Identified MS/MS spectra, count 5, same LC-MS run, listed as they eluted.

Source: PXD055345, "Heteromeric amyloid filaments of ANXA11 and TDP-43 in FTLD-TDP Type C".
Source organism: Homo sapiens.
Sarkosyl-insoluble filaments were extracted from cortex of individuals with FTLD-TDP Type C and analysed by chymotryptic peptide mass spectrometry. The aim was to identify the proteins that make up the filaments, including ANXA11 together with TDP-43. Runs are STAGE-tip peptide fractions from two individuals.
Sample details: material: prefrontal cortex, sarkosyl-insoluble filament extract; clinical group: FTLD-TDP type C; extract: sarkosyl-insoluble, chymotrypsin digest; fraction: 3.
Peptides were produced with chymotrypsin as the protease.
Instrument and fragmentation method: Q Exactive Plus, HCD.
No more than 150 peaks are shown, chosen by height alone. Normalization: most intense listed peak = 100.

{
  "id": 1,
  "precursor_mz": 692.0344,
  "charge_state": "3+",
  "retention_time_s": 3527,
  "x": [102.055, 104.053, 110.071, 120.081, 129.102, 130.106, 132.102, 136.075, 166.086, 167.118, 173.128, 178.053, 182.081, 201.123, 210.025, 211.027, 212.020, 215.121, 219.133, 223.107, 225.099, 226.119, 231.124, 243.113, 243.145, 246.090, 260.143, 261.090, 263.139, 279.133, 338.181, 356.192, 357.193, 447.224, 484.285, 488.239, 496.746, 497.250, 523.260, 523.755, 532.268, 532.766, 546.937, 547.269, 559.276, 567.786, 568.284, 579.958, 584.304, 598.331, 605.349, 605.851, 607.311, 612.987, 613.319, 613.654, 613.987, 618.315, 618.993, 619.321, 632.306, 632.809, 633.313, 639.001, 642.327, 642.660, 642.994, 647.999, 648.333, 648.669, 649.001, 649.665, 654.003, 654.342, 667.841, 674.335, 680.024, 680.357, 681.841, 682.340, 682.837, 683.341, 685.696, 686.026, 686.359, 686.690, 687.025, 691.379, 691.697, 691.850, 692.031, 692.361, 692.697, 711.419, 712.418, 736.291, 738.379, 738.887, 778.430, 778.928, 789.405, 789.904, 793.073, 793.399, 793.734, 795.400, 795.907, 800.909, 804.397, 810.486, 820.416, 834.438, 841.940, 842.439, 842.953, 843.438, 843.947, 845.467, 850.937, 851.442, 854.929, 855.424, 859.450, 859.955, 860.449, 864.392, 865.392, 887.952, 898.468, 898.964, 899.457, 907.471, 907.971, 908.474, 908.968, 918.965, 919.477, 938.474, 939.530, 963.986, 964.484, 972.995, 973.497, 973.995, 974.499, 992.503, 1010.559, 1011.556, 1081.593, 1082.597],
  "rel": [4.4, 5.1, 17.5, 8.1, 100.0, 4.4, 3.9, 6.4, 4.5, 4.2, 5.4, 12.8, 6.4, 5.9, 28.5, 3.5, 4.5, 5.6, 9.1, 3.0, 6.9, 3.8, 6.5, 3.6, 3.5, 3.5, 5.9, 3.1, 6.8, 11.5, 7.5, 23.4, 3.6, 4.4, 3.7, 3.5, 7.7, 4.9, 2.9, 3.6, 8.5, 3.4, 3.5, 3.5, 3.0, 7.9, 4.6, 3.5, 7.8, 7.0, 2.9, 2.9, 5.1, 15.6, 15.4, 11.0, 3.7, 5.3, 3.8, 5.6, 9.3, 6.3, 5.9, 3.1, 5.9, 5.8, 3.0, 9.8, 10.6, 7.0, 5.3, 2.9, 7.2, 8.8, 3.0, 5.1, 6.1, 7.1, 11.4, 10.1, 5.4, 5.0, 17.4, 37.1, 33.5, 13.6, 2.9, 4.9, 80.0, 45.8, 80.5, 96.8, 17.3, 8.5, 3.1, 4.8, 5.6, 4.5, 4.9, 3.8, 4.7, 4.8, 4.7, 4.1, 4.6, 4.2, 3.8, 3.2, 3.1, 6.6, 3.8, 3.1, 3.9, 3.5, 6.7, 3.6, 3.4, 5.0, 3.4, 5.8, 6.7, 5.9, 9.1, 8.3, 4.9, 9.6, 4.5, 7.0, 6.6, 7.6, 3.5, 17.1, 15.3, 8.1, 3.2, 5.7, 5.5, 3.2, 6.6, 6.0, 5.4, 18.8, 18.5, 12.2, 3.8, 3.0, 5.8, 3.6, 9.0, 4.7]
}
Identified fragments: y1 132.102 | y2 219.133 | y3 356.192 | y4 484.285 | y5 598.331 | y6 711.419 | y7 810.486 | y8 939.530 | y9 1010.559 | y10 1081.593 | y11++ 605.349 | y14++ 778.430 | y15++ 842.953 | y16++ 907.471 | y17++ 972.995 | y17+++ 649.001 | b2 260.143 | b6 736.291 | b7 864.392 | b8 992.503 | b8++ 496.746 | b9++ 532.268 | b10++ 567.786 | b11++ 632.306 | b12++ 681.841 | b13++ 738.379 | b14++ 795.400 | b15++ 859.450 | y2-H2O 201.123 | y3-H2O 338.181 | y15-NH3++ 834.438 | y16-H2O++ 898.468 | y17-H2O++ 963.986 | b2-NH3 243.113 | b8-NH3++ 488.239 | b9-H2O++ 523.260 | b9-NH3++ 523.755 | b10-NH3++ 559.276 | b15-NH3++ 850.937 | b16-H2O++ 918.965 | prec-H2O+++ 685.696 | prec-NH3+++ 686.026 | prec+++ 691.697 | int HS 225.099 | int NK 243.145 | int ME 261.090 | imm. E 102.055 | imm. M 104.053 | imm. H 110.071 | y3 isotope 357.193 | b8++ isotope 497.250 | b9++ isotope 532.766 | b10++ isotope 568.284 | y11++ isotope 605.851 | b11++ isotope 632.809 | b11++ 2nd isotope 633.313 | b12++ isotope 682.340 | b12++ 2nd isotope 682.837 | b12++ 3rd isotope 683.341 | prec-NH3+++ isotope 686.359 | prec-NH3+++ 2nd isotope 686.690 | prec-NH3+++ 3rd isotope 687.025 | prec+++ isotope 692.031 | prec+++ 2nd isotope 692.361 | prec+++ 3rd isotope 692.697 | y6 isotope 712.418 | b13++ isotope 738.887 | y14++ isotope 778.928 | b14++ isotope 795.907 | b15-NH3++ isotope 851.442 | b15++ isotope 859.955 | b15++ 2nd isotope 860.449 | b7 isotope 865.392 | y16-H2O++ isotope 898.964 | y16++ isotope 907.971 | y16++ 2nd isotope 908.474 | y16++ 3rd isotope 908.968 | y17-H2O++ isotope 964.484 | y17++ isotope 973.497 | y17++ 2nd isotope 973.995 | y17++ 3rd isotope 974.499 | y9 isotope 1011.556 | y10 isotope 1082.597
Possible peptides:
1. KMEESMKKAAEVLNKHSL selected as M+1 | 99%
Calculated monoisotopic mass: 2072.0758 Da; Intensity explained: 62%; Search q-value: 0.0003; Protein's organism: Homo sapiens; Observed mass: 2073.081 Da (M+1 peak)

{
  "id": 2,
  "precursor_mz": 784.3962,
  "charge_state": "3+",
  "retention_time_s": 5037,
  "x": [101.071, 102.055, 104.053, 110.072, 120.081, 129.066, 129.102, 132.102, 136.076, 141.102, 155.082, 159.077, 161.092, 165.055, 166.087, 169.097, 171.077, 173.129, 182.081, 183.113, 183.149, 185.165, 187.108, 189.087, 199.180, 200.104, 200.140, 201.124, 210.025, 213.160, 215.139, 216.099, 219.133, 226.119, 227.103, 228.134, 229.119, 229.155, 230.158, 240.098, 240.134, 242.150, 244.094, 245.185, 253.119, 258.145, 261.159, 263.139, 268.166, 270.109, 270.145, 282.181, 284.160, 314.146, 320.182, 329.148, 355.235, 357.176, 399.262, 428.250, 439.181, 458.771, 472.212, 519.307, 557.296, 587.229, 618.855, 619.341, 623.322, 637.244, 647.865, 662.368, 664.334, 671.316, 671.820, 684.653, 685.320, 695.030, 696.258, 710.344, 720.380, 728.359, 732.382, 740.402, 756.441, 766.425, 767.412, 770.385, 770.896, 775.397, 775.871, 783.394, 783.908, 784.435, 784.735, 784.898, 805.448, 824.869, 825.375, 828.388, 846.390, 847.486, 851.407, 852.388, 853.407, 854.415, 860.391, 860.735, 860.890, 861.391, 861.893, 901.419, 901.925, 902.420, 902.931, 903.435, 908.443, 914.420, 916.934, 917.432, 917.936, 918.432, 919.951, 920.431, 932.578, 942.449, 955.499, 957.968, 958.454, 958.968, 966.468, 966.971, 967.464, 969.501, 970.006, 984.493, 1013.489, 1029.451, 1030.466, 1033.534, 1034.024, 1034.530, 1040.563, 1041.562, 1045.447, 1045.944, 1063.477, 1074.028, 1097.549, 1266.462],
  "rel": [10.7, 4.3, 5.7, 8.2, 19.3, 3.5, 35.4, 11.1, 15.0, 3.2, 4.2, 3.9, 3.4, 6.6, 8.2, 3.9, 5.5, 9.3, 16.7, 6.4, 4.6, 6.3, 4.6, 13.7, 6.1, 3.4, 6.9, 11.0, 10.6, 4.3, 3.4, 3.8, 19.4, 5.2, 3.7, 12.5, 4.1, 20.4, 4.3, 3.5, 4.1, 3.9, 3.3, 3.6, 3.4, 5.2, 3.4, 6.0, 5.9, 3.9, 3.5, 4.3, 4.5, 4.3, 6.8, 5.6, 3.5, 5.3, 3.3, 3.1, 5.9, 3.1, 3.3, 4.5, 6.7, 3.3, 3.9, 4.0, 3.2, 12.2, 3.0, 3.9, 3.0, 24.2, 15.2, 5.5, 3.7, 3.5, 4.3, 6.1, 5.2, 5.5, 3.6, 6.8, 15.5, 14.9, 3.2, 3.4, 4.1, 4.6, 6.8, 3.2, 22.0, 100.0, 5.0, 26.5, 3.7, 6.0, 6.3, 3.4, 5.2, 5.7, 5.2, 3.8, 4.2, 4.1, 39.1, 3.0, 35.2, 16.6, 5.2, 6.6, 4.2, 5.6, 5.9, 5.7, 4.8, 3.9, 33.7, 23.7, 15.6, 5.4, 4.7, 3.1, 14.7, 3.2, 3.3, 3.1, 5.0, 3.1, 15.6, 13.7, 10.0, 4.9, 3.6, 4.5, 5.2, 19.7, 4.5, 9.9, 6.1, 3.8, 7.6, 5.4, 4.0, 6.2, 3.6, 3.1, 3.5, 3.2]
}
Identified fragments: y1 132.102 | y2 219.133 | y3 320.182 | b2 228.134 | b3 357.176 | b5 587.229 | b9 1063.477 | b15++ 824.869 | b16++ 860.391 | b17++ 916.934 | b18++ 966.468 | y2-H2O 201.124 | a2 200.140 | int AGA 200.104 | int GAI 242.150 | int NAGA 314.146 | imm. E 102.055 | imm. M 104.053 | imm. H 110.072 | b15++ isotope 825.375 | b16++ isotope 860.890 | b16++ 2nd isotope 861.391 | b16++ 3rd isotope 861.893 | b17++ isotope 917.432 | b17++ 2nd isotope 917.936 | b17++ 3rd isotope 918.432 | b18++ isotope 966.971
Possible peptides:
1. LNEDDKPHNPM[+15.9949]VNAGAIVVTSL selected as M+1 | 90%
Calculated monoisotopic mass: 2349.1635 Da; Intensity explained: 27%; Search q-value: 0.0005; Protein's organism: Homo sapiens; Observed mass: 2350.167 Da (M+1 peak)

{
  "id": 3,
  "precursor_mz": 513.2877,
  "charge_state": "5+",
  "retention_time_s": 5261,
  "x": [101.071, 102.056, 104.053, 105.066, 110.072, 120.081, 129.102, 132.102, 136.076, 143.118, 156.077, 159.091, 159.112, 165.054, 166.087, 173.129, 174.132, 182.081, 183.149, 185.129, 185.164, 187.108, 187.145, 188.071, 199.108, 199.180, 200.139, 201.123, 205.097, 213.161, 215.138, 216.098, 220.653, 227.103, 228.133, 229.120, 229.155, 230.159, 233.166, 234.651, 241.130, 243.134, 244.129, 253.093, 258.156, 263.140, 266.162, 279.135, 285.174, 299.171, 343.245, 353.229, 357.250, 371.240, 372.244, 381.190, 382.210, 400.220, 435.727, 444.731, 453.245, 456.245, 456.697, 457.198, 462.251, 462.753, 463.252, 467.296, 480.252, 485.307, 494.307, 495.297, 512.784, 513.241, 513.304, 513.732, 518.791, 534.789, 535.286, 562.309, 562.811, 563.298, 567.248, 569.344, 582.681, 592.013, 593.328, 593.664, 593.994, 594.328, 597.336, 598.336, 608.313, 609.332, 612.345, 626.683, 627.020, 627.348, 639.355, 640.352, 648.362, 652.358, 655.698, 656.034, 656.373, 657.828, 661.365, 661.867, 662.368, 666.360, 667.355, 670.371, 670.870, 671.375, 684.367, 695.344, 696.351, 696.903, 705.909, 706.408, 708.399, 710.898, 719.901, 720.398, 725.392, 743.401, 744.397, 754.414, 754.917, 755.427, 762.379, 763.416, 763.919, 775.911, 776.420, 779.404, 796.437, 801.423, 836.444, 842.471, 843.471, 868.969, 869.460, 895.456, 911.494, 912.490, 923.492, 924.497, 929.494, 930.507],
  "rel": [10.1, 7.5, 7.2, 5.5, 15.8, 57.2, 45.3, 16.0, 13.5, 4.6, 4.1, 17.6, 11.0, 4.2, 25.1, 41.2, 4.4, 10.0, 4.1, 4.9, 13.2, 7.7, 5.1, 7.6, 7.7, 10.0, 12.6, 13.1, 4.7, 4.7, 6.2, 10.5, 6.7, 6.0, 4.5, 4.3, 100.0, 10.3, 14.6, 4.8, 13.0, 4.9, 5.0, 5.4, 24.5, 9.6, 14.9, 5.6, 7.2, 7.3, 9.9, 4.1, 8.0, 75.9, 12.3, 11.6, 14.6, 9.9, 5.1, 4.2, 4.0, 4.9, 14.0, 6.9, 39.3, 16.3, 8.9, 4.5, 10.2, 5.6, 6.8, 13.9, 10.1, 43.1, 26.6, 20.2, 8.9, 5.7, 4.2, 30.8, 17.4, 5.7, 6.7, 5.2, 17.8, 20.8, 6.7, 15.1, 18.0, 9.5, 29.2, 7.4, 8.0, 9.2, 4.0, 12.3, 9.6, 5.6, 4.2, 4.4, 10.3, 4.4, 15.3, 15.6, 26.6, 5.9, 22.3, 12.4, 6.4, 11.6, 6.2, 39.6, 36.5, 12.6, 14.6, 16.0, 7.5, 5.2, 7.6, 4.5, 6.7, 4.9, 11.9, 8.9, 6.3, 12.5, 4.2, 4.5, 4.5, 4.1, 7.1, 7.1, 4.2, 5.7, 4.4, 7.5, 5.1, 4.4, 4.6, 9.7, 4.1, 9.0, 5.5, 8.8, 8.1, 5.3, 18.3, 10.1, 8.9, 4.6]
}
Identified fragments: y1 132.102 | y2 229.155 | y3 357.250 | y4 494.307 | y5 609.332 | y6 708.399 | y8 923.492 | y8++ 462.251 | y9++ 518.791 | y10++ 562.309 | y12++ 640.352 | y16+++ 593.664 | y17+++ 626.683 | y18+++ 655.698 | b2 258.156 | b3 371.240 | b4++ 234.651 | b5 597.336 | b5++ 299.171 | b6 684.367 | b9++ 534.789 | b12++ 670.371 | b13++ 719.901 | b14++ 763.416 | y8-H2O++ 453.245 | b2-NH3 241.130 | b3-H2O 353.229 | b6-H2O 666.360 | b8-NH3 895.456 | b12-H2O++ 661.365 | b13-H2O++ 710.898 | b14-H2O++ 754.414 | b14-NH3++ 754.917 | a3 343.245 | a5 569.344 | a6 656.373 | int SV-CO 159.112 | int SI-CO 173.129 | int SV 187.108 | int LT-CO 187.145 | int PE-CO 199.108 | int QV-CO 200.139 | int SI 201.123 | int LT 215.138 | int SQ 216.098 | int PE 227.103 | int QV 228.133 | int VE 229.120 | int GVS 244.129 | int N[+0.9840]H 253.093 | int HK 266.162 | int N[+0.9840]HK 381.190 | imm. Q 101.071 | imm. E 102.056 | imm. H 110.072 | int SI-CO isotope 174.132 | y2 isotope 230.159 | b3 isotope 372.244 | y8++ isotope 462.753 | y8++ 2nd isotope 463.252 | b9++ isotope 535.286 | y10++ isotope 562.811 | y16+++ isotope 593.994 | y16+++ 2nd isotope 594.328 | b5 isotope 598.336 | y17+++ isotope 627.020 | y18+++ isotope 656.034 | b12-H2O++ isotope 661.867 | b12-H2O++ 2nd isotope 662.368 | b12++ isotope 670.870 | b12++ 2nd isotope 671.375 | b13++ isotope 720.398 | b14++ isotope 763.919 | y8 isotope 924.497
Possible peptides:
1. TRLPESVERLTGVSISQVN[+0.9840]HKPL selected as M+1 | 90%
Calculated monoisotopic mass: 2560.3973 Da; Intensity explained: 58%; Protein's organism: Homo sapiens; Observed mass: 2561.402 Da (M+1 peak)

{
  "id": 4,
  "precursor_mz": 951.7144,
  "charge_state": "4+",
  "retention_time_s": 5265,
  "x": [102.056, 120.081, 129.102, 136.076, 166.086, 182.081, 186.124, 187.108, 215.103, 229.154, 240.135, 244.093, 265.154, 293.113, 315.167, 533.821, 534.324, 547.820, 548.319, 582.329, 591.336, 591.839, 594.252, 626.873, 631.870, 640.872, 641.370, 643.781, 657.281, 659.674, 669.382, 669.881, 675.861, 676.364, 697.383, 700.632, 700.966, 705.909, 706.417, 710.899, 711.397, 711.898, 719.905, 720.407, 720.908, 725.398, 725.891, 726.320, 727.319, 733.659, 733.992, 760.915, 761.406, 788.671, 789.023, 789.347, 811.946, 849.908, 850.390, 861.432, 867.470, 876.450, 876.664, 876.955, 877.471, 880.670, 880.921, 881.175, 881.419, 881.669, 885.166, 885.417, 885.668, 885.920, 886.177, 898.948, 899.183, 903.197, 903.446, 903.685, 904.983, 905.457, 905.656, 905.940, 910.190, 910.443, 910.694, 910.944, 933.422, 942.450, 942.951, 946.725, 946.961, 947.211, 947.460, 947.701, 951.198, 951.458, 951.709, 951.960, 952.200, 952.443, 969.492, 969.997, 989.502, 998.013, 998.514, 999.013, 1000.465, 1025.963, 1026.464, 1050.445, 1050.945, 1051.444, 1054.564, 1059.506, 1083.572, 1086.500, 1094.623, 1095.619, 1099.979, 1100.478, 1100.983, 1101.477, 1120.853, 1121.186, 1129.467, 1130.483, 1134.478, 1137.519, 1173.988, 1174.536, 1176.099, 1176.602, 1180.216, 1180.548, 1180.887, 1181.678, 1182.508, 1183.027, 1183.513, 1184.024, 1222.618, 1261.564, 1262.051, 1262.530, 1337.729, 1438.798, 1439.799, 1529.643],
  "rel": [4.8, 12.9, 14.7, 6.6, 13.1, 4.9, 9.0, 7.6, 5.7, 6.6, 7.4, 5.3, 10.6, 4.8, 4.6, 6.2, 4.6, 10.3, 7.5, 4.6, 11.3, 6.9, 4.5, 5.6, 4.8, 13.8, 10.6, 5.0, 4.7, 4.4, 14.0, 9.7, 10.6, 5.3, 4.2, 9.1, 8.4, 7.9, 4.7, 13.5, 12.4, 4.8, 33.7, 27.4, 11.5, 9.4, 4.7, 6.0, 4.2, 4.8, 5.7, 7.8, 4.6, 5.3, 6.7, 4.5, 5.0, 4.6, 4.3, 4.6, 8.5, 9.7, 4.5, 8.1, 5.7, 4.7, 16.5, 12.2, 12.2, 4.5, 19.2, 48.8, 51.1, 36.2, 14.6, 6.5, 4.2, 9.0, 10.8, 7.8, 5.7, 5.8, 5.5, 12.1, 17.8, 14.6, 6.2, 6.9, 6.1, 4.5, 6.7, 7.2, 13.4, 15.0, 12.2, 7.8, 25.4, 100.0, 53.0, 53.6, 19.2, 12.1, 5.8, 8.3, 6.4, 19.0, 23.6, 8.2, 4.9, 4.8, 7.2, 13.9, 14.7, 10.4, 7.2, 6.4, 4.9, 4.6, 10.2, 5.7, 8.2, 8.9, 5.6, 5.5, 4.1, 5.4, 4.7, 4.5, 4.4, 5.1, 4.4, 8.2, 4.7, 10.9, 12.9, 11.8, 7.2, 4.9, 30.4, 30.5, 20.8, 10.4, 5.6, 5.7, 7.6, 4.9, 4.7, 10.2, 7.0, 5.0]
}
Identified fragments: y1 166.086 | y2 265.154 | y8 1000.465 | y9 1137.519 | y12++ 726.320 | y19++ 1025.963 | y22++ 1182.508 | y22+++ 788.671 | y24++ 1261.564 | b4 315.167 | b11 1094.623 | b11++ 547.820 | b12 1181.678 | b12++ 591.336 | b13++ 640.872 | b14++ 669.382 | b15 1438.798 | b15++ 719.905 | b17++ 811.946 | b19++ 904.983 | b20++ 969.492 | b21++ 998.013 | b22++ 1054.564 | b25++ 1176.099 | y22-NH3++ 1173.988 | b3-H2O 240.135 | b12-H2O++ 582.329 | b13-H2O++ 631.870 | b15-H2O++ 710.899 | b18-H2O++ 867.470 | b21-NH3++ 989.502 | prec-H2O++++ 946.725 | prec-NH3++++ 946.961 | int GEG 244.093 | imm. E 102.056 | imm. F 120.081 | b11++ isotope 548.319 | b12++ isotope 591.839 | b13++ isotope 641.370 | b14++ isotope 669.881 | b15-H2O++ isotope 711.397 | b15-H2O++ 2nd isotope 711.898 | b15++ isotope 720.407 | b15++ 2nd isotope 720.908 | prec-NH3++++ isotope 947.211 | prec-NH3++++ 2nd isotope 947.460 | b20++ isotope 969.997 | b21++ isotope 998.514 | b21++ 2nd isotope 999.013 | y19++ isotope 1026.464 | b11 isotope 1095.619 | b25++ isotope 1176.602 | b15 isotope 1439.799
Possible peptides:
1. GSLGKGIREPVSVGTPSEGEGLGADGQEHKEDTFDVF selected as M+2 | 90%
Calculated monoisotopic mass: 3800.8129 Da; Intensity explained: 33%; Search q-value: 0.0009; Protein's organism: Homo sapiens; Observed mass: 3802.828 Da (M+2 peak)

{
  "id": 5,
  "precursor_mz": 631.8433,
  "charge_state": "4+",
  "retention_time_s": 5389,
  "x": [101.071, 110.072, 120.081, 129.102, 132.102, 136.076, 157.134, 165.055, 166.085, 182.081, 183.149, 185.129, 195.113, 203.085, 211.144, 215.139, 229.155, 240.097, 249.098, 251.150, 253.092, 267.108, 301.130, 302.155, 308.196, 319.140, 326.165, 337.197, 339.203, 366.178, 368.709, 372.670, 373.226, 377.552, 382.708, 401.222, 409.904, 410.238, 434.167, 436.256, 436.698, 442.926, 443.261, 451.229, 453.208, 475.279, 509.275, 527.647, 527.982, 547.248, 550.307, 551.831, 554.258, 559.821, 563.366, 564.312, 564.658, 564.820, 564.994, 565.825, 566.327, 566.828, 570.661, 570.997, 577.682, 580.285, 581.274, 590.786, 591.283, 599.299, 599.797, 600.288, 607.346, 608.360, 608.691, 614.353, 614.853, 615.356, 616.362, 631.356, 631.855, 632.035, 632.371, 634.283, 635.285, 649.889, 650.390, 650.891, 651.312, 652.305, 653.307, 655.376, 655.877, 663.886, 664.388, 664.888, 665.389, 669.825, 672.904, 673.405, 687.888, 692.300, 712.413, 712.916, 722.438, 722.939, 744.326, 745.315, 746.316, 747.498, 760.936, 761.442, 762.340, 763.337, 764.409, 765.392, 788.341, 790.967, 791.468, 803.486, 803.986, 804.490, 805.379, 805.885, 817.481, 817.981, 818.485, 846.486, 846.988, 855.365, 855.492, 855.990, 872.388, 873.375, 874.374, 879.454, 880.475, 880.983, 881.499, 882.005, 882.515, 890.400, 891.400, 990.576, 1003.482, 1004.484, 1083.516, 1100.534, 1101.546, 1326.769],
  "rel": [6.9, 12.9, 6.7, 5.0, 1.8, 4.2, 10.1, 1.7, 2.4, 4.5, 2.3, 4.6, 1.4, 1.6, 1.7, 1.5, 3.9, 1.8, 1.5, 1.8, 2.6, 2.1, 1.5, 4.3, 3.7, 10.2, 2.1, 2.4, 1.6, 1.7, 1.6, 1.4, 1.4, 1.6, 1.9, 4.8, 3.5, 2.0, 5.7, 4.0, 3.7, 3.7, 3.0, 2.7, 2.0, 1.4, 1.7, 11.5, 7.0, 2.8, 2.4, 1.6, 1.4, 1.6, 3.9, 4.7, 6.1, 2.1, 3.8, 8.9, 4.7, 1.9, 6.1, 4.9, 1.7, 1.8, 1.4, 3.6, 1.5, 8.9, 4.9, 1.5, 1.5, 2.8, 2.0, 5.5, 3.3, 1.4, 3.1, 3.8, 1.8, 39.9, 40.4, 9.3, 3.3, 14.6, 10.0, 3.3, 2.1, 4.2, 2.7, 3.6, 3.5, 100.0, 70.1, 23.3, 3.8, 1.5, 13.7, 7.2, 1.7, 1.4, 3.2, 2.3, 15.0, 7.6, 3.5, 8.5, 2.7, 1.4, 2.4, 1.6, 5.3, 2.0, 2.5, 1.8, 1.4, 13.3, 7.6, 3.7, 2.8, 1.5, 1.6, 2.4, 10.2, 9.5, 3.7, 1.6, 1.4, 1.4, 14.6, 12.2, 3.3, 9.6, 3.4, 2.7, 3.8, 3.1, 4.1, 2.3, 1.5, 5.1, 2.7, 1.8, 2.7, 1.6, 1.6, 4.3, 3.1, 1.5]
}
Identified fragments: y1 182.081 | y2 319.140 | y3 434.167 | y4 547.248 | y5 634.283 | y6 762.340 | y7 890.400 | y8 1003.482 | y9 1100.534 | y10++ 599.299 | y15++ 880.475 | b3 337.197 | b5 580.285 | b6 651.312 | b6++ 326.165 | b7 764.409 | b7++ 382.708 | b10++ 565.825 | b10+++ 377.552 | b11++ 614.353 | b11+++ 409.904 | b12 1326.769 | b12++ 663.886 | b12+++ 442.926 | b13++ 712.413 | b13+++ 475.279 | b14++ 760.936 | b15++ 817.481 | b16++ 881.499 | y2-H2O 301.130 | y6-H2O 744.326 | y6-NH3 745.315 | y6-H2O++ 372.670 | y7-H2O 872.388 | y7-NH3 873.375 | y7-H2O++ 436.698 | y9-NH3 1083.516 | y10-NH3++ 590.786 | b12-NH3++ 655.376 | int AL-CO 157.134 | int LP-CO 183.149 | int AL 185.129 | int PP 195.113 | int LP 211.144 | int DH 253.092 | int PPL 308.196 | int PLQ 339.203 | int LDH 366.178 | int PPLQ 436.256 | int SLDH 453.208 | int PRLPV 563.366 | int PPLQQ 564.312 | imm. Q 101.071 | imm. H 110.072 | imm. Y 136.076 | b11+++ isotope 410.238 | b12+++ isotope 443.261 | b10++ isotope 566.327 | b10++ 2nd isotope 566.828 | y10-NH3++ isotope 591.283 | y10++ isotope 599.797 | b11++ isotope 614.853 | b11++ 2nd isotope 615.356 | y5 isotope 635.285 | b12-NH3++ isotope 655.877 | b12++ isotope 664.388 | b12++ 2nd isotope 664.888 | b12++ 3rd isotope 665.389 | b13++ isotope 712.916 | y6-NH3 isotope 746.316 | b14++ isotope 761.442 | y6 isotope 763.337 | b15++ isotope 817.981 | b15++ 2nd isotope 818.485 | y7-NH3 isotope 874.374 | y15++ isotope 880.983 | b16++ isotope 882.005 | y7 isotope 891.400 | y8 isotope 1004.484 | y9 isotope 1101.546
Possible peptides:
1. KAHQDALPRLPVPPLQQSLDHY selected as M+1 | 99%
Calculated monoisotopic mass: 2522.3394 Da; Intensity explained: 58%; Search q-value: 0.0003; Protein's organism: Homo sapiens; Observed mass: 2523.344 Da (M+1 peak)